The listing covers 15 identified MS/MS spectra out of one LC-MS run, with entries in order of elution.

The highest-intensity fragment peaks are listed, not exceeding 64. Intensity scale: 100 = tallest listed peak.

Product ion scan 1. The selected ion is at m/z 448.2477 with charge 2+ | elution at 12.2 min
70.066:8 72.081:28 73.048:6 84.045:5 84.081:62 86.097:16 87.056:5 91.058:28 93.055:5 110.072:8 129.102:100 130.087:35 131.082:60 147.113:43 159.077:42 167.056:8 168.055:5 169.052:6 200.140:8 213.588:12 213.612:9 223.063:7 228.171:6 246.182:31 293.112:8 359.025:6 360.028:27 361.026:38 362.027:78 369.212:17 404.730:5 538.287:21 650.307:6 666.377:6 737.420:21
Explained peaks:
mz,ion
147.11,y1+ +K
246.18,y2+ +V
538.29,y4+ +YE
666.38,y5+ +K
737.42,y6+ +A
369.21,y6++
404.73,y7++ +A
159.08,b2+ +SA
650.31,b6+
129.10,y1-H2O+
130.09,y1-NH3+
228.17,y2-H2O+
131.08,a2+
200.14,int. AK
293.11,int. YE
72.08,imm V
84.05,imm E-H2O
84.08,imm K-NH3
Peptide call: SAAKYEVK [near certain]
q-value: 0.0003
From protein: Protein disulfide-isomerase (DPMN_032325, A0A9D4M3R1)
Species: Dreissena polymorpha

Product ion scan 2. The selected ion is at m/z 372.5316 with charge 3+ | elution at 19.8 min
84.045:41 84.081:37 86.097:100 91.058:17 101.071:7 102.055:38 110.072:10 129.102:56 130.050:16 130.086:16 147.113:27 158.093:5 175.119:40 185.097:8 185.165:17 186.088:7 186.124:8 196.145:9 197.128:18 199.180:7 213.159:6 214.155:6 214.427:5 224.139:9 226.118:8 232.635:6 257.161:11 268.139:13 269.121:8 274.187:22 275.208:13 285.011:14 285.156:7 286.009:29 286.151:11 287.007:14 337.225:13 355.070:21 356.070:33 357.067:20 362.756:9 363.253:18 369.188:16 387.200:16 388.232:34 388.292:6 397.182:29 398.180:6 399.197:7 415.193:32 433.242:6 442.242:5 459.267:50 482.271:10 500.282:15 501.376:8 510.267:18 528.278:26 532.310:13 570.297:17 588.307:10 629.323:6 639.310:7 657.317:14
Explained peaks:
mz,ion
175.12,y1+ +R
274.19,y2+ +V
388.23,y3+ +N
459.27,y4+ +A
588.31,y5+ +E
286.15,b2+ +ER
415.19,b3+ +E
528.28,b4+ +L
657.32,b5+ +E
158.09,y1-NH3+
257.16,y2-NH3+
442.24,y4-NH3+
570.30,y5-H2O+
268.14,b2-H2O+
269.12,b2-NH3+
397.18,b3-H2O+
510.27,b4-H2O+
639.31,b5-H2O+
102.06,a1+
387.20,a3+
500.28,a4+
629.32,a5+
186.09,int. AN
285.16,int. ANV
84.05,imm E-H2O
86.10,imm L/I
Peptide call: ERELEANVR [near certain]
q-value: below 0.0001
From protein: Band 7 domain-containing protein (DPMN_150656, A0A9D4FI36)
Species: Dreissena polymorpha

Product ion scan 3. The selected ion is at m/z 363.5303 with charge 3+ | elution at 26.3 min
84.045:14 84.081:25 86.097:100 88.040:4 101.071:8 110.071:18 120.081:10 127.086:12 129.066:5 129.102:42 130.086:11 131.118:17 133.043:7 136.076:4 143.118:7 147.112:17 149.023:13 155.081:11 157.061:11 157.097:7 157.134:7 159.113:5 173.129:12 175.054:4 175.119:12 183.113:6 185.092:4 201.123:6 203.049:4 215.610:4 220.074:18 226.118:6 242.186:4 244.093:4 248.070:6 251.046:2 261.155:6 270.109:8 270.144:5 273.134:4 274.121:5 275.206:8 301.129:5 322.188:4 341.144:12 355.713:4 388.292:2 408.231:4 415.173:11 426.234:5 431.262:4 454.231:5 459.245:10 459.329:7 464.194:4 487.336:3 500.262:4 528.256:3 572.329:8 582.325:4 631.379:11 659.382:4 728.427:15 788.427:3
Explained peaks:
mz,ion
147.11,y1+ +K
275.21,y2+ +K
388.29,y3+ +L
459.33,y4+ +A
631.38,y6+ +GD
728.43,y7+ +P
408.23,y8++ +S
274.12,b2+ +LC[Carbamidomethyl]
129.10,y1-H2O+
130.09,y1-NH3+
355.71,y7-H2O++
244.09,int. GDA
270.11,int. PGD
341.14,int. PGDA
454.23,int. PGDAL
582.33,int. PGDALK
84.08,imm K-NH3
86.10,imm L/I
88.04,imm D
133.04,imm C(cam)
Peptide call: LC[Carbamidomethyl]SPGDALKK [near certain]
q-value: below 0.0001
From protein: non-specific serine/threonine protein kinase (DPMN_004239, A0A9D4MPZ4)
Species: Dreissena polymorpha

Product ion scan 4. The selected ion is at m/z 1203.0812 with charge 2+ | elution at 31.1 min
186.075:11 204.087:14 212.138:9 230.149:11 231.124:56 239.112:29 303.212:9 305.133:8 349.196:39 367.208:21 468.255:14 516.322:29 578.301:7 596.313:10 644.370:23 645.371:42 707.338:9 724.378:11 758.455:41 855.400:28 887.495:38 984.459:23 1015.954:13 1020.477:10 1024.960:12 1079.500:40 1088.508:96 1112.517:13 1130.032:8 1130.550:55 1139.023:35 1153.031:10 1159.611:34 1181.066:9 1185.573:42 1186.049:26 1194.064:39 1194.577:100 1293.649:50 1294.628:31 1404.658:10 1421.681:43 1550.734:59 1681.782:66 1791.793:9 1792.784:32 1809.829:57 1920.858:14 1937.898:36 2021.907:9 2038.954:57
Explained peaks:
mz,ion
303.21,y2+ +RK
516.32,y4+ +NV
645.37,y5+ +E
758.46,y6+ +L
887.50,y7+ +E
1293.65,y10+ +YNE
1421.68,y11+ +Q
1550.73,y12+ +E
1681.78,y13+ +M
1809.83,y14+ +Q
1937.90,y15+ +Q
2038.95,y16+ +T
1088.51,y17++ +H
230.15,b2+ +TK
367.21,b3+ +H
468.26,b4+ +T
596.31,b5+ +Q
724.38,b6+ +Q
855.40,b7+ +M
984.46,b8+ +E
1112.52,b9+ +Q
1130.03,b18++
1404.66,y11-NH3+
1792.78,y14-NH3+
1920.86,y15-NH3+
2021.91,y16-NH3+
1079.50,y17-H2O++
212.14,b2-H2O+
349.20,b3-H2O+
578.30,b5-H2O+
707.34,b6-NH3+
1194.06,p-H2O++
1194.58,p-NH3++
239.11,int. HT
Peptide call: TKHTQQMEQYNEELENVRK [near certain]
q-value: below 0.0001

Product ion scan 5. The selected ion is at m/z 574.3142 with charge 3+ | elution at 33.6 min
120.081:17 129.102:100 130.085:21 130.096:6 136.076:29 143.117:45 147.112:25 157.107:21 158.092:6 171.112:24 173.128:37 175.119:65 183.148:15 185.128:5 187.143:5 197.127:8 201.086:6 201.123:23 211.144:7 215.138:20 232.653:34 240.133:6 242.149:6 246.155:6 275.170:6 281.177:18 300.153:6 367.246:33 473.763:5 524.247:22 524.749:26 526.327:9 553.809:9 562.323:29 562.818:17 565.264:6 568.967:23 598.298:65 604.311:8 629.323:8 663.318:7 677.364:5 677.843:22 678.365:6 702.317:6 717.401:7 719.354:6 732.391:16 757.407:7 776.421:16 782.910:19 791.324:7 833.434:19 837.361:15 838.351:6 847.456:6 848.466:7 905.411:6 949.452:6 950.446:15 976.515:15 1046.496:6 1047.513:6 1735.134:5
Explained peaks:
mz,ion
175.12,y1+ +R
598.30,y4+ +PYY
629.32,y10++
677.84,y11++ +P
782.91,y13++ +PL
367.25,b3+ +RPL
232.65,b4++ +P
281.18,b5++ +P
562.32,b10++
157.11,y1-H2O+
158.09,y1-NH3+
949.45,y7-NH3+
1046.50,y8-NH3+
553.81,b10-NH3++
136.08,imm Y
Peptide call: RPLPPPPPRDPYYR [very likely]
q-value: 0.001
From protein: Uncharacterized protein (DPMN_101644, A0A9D4LI39)
Species: Dreissena polymorpha

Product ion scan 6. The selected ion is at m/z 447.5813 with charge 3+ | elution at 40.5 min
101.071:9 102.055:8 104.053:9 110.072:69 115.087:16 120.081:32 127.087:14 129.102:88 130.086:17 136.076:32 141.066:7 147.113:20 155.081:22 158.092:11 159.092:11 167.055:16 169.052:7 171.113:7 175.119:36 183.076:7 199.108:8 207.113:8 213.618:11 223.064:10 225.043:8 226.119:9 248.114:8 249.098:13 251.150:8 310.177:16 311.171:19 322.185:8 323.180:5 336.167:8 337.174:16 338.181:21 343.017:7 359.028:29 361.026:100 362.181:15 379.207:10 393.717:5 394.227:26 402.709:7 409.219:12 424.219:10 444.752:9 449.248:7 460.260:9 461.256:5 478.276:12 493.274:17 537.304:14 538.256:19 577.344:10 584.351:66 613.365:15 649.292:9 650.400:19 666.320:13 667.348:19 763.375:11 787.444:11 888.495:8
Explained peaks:
mz,ion
147.11,y1+ +K
310.18,y2+ +Y
424.22,y3+ +N
537.30,y4+ +I
787.44,y6+ +HL
394.23,y6++
888.50,y7+ +T
444.75,y7++
493.27,y8++ +P
129.10,y1-H2O+
130.09,y1-NH3+
183.08,b2-NH3+
338.18,b4-H2O+
337.17,b7-H2O++
393.72,b8-H2O++
101.07,a1+
336.17,int. PTH
449.25,int. PTHL
478.28,int. HLIN
110.07,imm H
136.08,imm Y
Peptide call: QAGVPTHLINYK [near certain]
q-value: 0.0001
From protein: Alpha/beta hydrolase fold-3 domain-containing protein (DPMN_006844, A0A9D4RXU5)
Species: Dreissena polymorpha

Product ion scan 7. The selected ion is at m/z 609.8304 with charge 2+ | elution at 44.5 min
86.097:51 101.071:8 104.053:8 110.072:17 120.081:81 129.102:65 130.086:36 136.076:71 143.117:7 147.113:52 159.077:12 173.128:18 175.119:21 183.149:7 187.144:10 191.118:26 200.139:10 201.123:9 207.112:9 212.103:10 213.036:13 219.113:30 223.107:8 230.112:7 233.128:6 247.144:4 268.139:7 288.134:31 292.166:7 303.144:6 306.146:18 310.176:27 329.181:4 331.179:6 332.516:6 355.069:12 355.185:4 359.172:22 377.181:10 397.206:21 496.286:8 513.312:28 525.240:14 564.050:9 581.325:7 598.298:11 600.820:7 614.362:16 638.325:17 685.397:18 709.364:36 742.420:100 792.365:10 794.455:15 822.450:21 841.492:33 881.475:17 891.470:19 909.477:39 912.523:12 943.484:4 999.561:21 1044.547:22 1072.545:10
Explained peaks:
mz,ion
147.11,y1+ +K
310.18,y2+ +Y
397.21,y3+ +S
581.33,y5+ +AL
268.14,b2+ +[Gln->pyro-Glu]-QR
525.24,b4+ +QE
638.33,b5+ +I
709.36,b6+ +A
355.19,b6++
822.45,b7+ +L
909.48,b8+ +S
1072.55,b9+ +Y
129.10,y1-H2O+
130.09,y1-NH3+
292.17,y2-H2O+
891.47,b8-H2O+
794.46,a7+
1044.55,a9+
600.82,p-H2O++
86.10,imm L/I
101.07,imm Q
136.08,imm Y
Peptide call: [Gln->pyro-Glu]-QRQEIALSYK [near certain]
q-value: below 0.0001
Likely also present: FASAVGATPIAGR [z=2] - y1+ 175.12, b2+ 219.11, b3+ 306.15, b4+ 377.18, y5+ 513.31, y6+ 614.36, y7+ 685.40, y8+ 742.42, y9+ 841.49, y10+ 912.52, y11+ 999.56

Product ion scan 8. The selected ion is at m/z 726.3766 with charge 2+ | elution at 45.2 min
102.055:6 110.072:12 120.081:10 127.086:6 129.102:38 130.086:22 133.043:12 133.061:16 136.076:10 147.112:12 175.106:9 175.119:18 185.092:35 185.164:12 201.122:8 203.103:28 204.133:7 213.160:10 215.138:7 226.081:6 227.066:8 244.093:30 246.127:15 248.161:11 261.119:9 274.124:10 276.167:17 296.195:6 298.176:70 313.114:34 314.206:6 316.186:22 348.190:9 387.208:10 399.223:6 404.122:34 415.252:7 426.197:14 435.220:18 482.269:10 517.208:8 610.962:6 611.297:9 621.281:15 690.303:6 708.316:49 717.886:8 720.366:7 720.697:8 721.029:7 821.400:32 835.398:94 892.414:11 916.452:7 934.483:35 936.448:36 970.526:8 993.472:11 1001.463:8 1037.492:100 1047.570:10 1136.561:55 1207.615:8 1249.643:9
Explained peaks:
mz,ion
175.12,y1+ +R
276.17,y2+ +T
835.40,y7+
936.45,y8+ +T
1037.49,y9+ +T
1136.56,y10+ +V
1249.64,y11+ +I
203.10,b2+ +TT
316.19,b3+ +I
415.25,b4+ +V
185.09,b2-H2O+
298.18,b3-H2O+
175.11,a2+
185.16,int. IV-CO
201.12,int. VT
213.16,int. IV
215.14,int. TI
296.20,int. TIV-H2O
314.21,int. TIV
399.22,int. VTTP
102.06,imm E
Peptide call: TTIVTTPTMTETR [near certain]
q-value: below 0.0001
From protein: Chromo domain-containing protein (DPMN_174104, A0A9D4IIA1)
Species: Dreissena polymorpha

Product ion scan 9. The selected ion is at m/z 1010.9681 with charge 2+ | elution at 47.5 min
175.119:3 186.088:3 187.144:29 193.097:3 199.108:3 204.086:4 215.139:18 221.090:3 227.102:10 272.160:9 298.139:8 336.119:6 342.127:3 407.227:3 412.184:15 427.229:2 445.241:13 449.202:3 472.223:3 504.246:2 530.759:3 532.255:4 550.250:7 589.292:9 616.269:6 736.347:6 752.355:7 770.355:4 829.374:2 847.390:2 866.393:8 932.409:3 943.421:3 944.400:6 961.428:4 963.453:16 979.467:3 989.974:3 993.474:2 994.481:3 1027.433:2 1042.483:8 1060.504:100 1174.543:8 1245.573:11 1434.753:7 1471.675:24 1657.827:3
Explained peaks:
mz,ion
445.24,y4+
589.29,y6+ +GS
752.36,y7+ +Y
866.39,y8+ +N
963.45,y9+ +P
1060.50,y10+ +P
530.76,y10++
1174.54,y11+ +N
1245.57,y12+ +A
1471.68,y14+ +PE
736.35,y14++
215.14,b2+ +TL
272.16,b3+ +G
550.25,b5+ +YD
847.39,b8+ +PEA
961.43,b9+ +N
427.23,y4-H2O+
1042.48,y10-H2O+
829.37,b8-H2O+
943.42,b9-H2O+
944.40,b9-NH3+
187.14,a2+
186.09,int. AN
193.10,int. GY-CO
199.11,int. PE-CO
221.09,int. GY
227.10,int. PE
298.14,int. PEA
336.12,int. GYD
342.13,int. DPE
412.18,int. PEAN
449.20,int. LGYD
616.27,int. PPNYGS
Peptide call: TLGYDPEANPPNYGSPNSK [near certain]
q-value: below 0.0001
From protein: Protein-tyrosine sulfotransferase (DPMN_011252, A0A9D4S020)
Species: Dreissena polymorpha

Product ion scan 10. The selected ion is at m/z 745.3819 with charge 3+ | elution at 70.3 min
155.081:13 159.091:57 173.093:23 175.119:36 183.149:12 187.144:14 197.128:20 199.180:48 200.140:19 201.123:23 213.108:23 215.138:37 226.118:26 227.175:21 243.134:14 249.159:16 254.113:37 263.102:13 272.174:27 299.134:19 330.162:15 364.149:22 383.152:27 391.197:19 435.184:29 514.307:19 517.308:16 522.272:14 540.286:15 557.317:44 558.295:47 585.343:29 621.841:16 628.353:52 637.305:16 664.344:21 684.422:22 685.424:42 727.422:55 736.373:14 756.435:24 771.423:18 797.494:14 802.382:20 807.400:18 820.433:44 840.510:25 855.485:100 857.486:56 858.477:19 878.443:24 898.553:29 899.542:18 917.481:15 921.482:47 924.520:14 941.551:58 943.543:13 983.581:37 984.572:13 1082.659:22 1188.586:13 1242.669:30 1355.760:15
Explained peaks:
mz,ion
175.12,y1+ +R
855.49,y7+
983.58,y8+ +K
1082.66,y9+ +V
1242.67,y10+ +C[Carbamidomethyl]
621.84,y10++
1355.76,y11+ +L
771.42,y13++ +SV
917.48,y15++ +YE
254.11,b3-H2O+
383.15,b4-H2O+
Peptide call: [Acetyl]-AGTEYESVLC[Carbamidomethyl]VKPTVHVFR [very likely]
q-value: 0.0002
From protein: NECAP PHear domain-containing protein (DPMN_119947, A0A9D4GJ14)
Species: Dreissena polymorpha

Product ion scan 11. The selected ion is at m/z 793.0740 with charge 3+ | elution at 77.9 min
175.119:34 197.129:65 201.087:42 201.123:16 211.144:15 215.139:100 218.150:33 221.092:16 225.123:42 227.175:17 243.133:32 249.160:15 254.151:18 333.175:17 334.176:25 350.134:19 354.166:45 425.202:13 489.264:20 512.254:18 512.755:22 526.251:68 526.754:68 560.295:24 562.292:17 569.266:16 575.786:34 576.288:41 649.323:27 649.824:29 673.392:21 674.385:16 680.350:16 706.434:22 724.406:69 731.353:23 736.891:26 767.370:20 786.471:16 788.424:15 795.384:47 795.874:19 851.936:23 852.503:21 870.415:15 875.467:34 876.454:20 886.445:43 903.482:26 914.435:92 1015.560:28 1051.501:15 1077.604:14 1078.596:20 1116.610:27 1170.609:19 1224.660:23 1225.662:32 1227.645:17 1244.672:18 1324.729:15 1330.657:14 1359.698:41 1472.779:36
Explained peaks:
mz,ion
724.41,y6+
852.50,y7+ +K
1015.56,y8+ +Y
1116.61,y9+ +T
1244.67,y10+ +Q
1359.70,y11+ +D
680.35,y11++
1472.78,y12+ +I
736.89,y12++
903.48,y15++ +GYI
243.13,b2+ +EL
1227.65,y10-NH3+
225.12,b2-H2O+
354.17,b3-H2O+
425.20,b4-H2O+
215.14,a2+
334.18,int. GYI
350.13,int. EGY
Peptide call: ELEAEGYIIDQTYKPFFSVK [very likely]
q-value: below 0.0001
From protein: UBA domain-containing protein (DPMN_011026, A0A9D4MZT0)
Species: Dreissena polymorpha
Likely also present: RPEGEPTFHVFYQLLAGVDAK [z=3] - y2+ 218.15, y3+ 333.18, y5+ 489.26, b5+ 569.27, y7+ 673.39, b7+ 767.37, y8+ 786.47, b8+ 914.44, b9+ 1051.50, y11+ 1224.66

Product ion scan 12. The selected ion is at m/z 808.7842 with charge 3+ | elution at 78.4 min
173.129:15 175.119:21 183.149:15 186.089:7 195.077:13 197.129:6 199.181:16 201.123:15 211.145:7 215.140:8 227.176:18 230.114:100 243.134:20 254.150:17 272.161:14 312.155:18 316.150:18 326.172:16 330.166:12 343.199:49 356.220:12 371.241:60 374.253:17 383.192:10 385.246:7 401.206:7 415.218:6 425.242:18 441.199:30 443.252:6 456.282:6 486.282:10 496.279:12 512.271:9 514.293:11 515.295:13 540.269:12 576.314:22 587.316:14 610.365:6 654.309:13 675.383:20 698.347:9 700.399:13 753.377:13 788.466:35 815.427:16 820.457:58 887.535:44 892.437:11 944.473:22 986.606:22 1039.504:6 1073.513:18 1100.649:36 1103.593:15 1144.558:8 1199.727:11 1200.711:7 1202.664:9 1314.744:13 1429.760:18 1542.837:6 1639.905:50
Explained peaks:
mz,ion
175.12,y1+ +R
374.25,y3+ +KA
576.31,y5+ +SD
675.38,y6+ +V
788.47,y7+ +L
887.54,y8+ +V
986.61,y9+ +V
1100.65,y10+ +N
1199.73,y11+ +V
1314.74,y12+ +D
1429.76,y13+ +D
1542.84,y14+ +L
1639.91,y15+ +P
820.46,y15++
230.11,b2+ +TQ
343.20,b3+ +L
456.28,b4+ +I
326.17,b3-NH3+
173.13,int. SI-CO
183.15,int. IP-CO
199.18,int. LI-CO
201.12,int. SI
211.15,int. IP
215.14,int. IE-CO
227.18,int. LI
243.13,int. IE
312.16,int. IES-H2O
330.17,int. IES
356.22,int. LIE
415.22,int. LVSD
441.20,int. PLDD
443.25,int. LIES
540.27,int. PLDDV
654.31,int. PLDDVN
Peptide call: TQLIESIPLDDVNVVLVSDKAR [near certain]
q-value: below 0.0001
From protein: Uncharacterized protein (DPMN_026635, A0A9D4LRI0)
Species: Dreissena polymorpha

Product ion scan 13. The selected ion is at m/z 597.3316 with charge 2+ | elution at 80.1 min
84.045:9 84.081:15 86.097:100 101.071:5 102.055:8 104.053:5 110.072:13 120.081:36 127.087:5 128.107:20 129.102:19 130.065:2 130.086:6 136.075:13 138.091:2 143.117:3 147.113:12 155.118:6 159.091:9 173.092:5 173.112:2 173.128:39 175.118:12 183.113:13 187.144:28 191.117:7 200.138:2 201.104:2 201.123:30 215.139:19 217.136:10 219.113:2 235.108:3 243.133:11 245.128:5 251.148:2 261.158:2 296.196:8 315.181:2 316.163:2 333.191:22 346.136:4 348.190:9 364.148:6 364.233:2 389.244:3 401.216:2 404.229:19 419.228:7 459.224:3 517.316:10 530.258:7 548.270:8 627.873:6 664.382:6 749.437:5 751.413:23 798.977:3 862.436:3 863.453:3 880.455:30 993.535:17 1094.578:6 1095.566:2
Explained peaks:
mz,ion
147.11,y1+ +K
333.19,y2+ +W
404.23,y3+ +A
517.32,y4+ +L
664.38,y5+ +F
751.41,y6+ +S
880.46,y7+ +E
993.54,y8+ +I
1094.58,y9+ +T
201.12,b2+ +VT
129.10,y1-H2O+
130.09,y1-NH3+
315.18,y2-H2O+
316.16,y2-NH3+
862.44,y7-H2O+
183.11,b2-H2O+
296.20,b3-H2O+
173.13,a2+
187.14,int. TI-CO
215.14,int. TI
235.11,int. SF
243.13,int. IE
261.16,int. FL
346.14,int. ESF-H2O
348.19,int. SFL
364.15,int. ESF
419.23,int. SFLA
84.05,imm E-H2O
84.08,imm K-NH3
86.10,imm L/I
102.06,imm E
120.08,imm F
159.09,imm W
Peptide call: VTIESFLAWK [near certain]
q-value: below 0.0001

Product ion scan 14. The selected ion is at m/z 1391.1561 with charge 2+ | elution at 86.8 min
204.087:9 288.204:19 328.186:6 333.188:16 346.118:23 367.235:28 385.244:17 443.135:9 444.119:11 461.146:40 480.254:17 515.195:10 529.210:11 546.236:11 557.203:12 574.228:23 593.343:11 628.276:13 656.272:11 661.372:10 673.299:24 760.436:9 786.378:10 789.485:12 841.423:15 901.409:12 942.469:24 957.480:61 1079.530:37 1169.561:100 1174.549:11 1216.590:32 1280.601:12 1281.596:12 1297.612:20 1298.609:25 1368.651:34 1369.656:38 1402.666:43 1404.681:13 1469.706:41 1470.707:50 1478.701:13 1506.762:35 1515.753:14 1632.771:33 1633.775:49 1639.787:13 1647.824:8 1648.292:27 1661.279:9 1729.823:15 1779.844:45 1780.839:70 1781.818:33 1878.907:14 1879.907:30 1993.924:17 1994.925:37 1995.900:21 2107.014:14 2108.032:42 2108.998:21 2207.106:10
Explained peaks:
mz,ion
333.19,y3+ +SAR
480.25,y4+ +F
593.34,y5+ +I
957.48,y8+ +SNY
1781.82,y15+
2109.00,y18+ +LDV
346.12,b3+ +C[Carbamidomethyl]GQ
461.15,b4+ +D
574.23,b5+ +L
673.30,b6+ +V
786.38,b7+ +L
901.41,b8+ +D
443.14,b4-H2O+
444.12,b4-NH3+
557.20,b5-NH3+
656.27,b6-NH3+
546.24,a5+
328.19,int. DLV
Peptide call: C[Carbamidomethyl]GQDLVLDVFYTAQVDSNYIFSAR [very likely]
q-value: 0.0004
From protein: Alpha-2-macroglobulin (DPMN_107739, A0A9D4K7I7)
Species: Dreissena polymorpha

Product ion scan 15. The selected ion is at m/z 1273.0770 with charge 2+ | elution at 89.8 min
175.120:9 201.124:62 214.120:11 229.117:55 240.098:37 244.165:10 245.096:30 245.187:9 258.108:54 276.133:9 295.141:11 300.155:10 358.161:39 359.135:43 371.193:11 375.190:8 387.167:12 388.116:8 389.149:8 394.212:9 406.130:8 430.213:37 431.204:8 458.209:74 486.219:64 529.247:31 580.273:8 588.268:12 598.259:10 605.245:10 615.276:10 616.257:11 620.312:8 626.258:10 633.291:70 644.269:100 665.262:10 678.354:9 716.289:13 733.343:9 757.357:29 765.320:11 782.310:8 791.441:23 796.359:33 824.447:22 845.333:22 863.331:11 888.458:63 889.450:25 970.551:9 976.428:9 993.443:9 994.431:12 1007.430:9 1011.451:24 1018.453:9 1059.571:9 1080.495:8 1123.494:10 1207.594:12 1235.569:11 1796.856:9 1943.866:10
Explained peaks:
mz,ion
245.19,y2+ +LI
888.46,y8+
229.12,b2+ +DI
358.16,b3+ +E
486.22,b4+ +Q
633.29,b5+ +F
796.36,b6+ +Y
1011.45,b8+ +NT
1018.45,y9-NH3+
615.28,b5-H2O+
616.26,b5-NH3+
993.44,b8-H2O+
994.43,b8-NH3+
1235.57,b10-NH3+
201.12,a2+
300.16,int. ADL
371.19,int. IEQ
406.13,int. EEM[Oxidation]
458.21,int. PM[Oxidation]NV
529.25,int. PM[Oxidation]NVA
Peptide call: DIEQFYNTQIEEM[Oxidation]PM[Oxidation]NVADLI [very likely]
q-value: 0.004
From protein: RNA helicase (DPMN_140832, A0A9D4G8B3)
Species: Dreissena polymorpha

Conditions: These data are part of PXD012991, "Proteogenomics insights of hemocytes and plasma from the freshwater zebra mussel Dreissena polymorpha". The sample is from Dreissena polymorpha. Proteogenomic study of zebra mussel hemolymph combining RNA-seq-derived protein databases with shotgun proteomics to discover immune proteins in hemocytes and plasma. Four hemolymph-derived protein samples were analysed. Cleaved with trypsin. Note that the instrument was Q Exactive.